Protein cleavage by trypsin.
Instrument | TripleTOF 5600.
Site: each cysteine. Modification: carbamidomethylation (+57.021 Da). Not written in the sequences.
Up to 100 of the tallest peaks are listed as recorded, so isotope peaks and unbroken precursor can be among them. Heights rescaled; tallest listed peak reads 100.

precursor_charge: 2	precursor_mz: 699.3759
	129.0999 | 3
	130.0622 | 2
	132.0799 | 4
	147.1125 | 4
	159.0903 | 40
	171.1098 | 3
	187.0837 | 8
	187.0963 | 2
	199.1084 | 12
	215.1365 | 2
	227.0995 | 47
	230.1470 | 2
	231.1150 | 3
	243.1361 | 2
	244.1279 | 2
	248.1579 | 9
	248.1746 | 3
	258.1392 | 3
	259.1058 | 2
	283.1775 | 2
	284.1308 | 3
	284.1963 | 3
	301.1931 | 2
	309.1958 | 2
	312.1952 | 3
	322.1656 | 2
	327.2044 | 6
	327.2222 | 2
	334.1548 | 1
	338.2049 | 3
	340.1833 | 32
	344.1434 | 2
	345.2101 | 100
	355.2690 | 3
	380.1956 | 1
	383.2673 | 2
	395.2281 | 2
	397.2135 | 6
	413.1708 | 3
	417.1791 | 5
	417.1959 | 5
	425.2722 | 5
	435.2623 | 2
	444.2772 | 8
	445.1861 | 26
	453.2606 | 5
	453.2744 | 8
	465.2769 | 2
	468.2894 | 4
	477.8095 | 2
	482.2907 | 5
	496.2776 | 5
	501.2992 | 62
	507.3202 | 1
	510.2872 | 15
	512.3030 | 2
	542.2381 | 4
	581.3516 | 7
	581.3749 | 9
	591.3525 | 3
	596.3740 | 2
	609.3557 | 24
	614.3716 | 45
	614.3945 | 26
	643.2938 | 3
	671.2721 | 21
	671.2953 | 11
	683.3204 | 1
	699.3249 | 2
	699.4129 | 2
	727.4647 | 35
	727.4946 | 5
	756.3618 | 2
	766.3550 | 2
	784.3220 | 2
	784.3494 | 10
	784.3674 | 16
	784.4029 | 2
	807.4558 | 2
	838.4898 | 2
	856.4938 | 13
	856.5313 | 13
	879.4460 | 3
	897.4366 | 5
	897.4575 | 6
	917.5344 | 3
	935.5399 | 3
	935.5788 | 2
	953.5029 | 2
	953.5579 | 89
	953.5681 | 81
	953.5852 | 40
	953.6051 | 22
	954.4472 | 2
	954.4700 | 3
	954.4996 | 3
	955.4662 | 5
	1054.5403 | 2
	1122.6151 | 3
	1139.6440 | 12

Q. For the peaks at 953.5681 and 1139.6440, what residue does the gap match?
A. Measured gap 186.0759 versus residue mass 186.0793: a match to tryptophan (W).

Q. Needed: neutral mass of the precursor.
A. 1396.737 Da, which is the difference m/z − 1.00728 multiplied by 2.

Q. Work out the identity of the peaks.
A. 345.21 = y3, 953.57 = y9, 501.30 = y5, 159.09 = immonium W, 727.46 = y7, 340.18 = internal PEL, 445.19 = b3, 614.39 = y6, 609.36 = internal PELIGV, 671.27 = b5, 784.37 = b6, 510.29 = internal PELIG, 1139.64 = y10, 199.11 = internal PT, 248.16 = y2, 444.28 = y4, 327.20 = y3-18, 897.46 = b7, 417.20 = a3, 542.24 = b4, 147.11 = y1, 468.29 = y9-18^2+, 231.12 = a2, 284.20 = internal LIG, 1122.62 = y10-17, 935.54 = y9-18, 879.45 = b7-18, 954.47 = b8, 596.37 = y6-18, 230.15 = y2-18, 838.49 = y8-18, 259.11 = b2, 383.27 = internal LIGV, 766.36 = b6-18, 334.15 = internal FW

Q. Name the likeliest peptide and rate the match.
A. [-17.0265]-QFWPELIGVPTK, 99%

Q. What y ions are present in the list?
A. y1, y2, y3, y4, y5, y6, y7, y9 and y10.

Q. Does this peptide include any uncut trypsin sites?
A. Zero missed sites.